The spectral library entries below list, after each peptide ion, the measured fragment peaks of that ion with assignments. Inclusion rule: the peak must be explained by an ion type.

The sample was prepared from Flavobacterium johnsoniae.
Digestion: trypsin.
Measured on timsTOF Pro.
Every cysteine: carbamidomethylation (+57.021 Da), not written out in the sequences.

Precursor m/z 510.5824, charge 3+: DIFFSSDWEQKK
(201.124 : 6) (a2+); (382.178 : 5) (int. FFS); (385.255 : 8) (y3-H2O+);
(417.209 : 13) (y6++); (495.240 : 5) (y8-H2O++); (515.281 : 4) (y4-NH3+);
(532.307 : 11) (y4+); (651.312 : 19) (y10++); (701.368 : 6) (y5-NH3+);
(718.389 : 7) (y5+); (903.406 : 6) (y7-NH3+); (920.453 : 43) (y7+);
(989.457 : 9) (y8-H2O+); (1007.486 : 100) (y8+); (1154.544 : 50) (y9+)
Estimated probability: 99%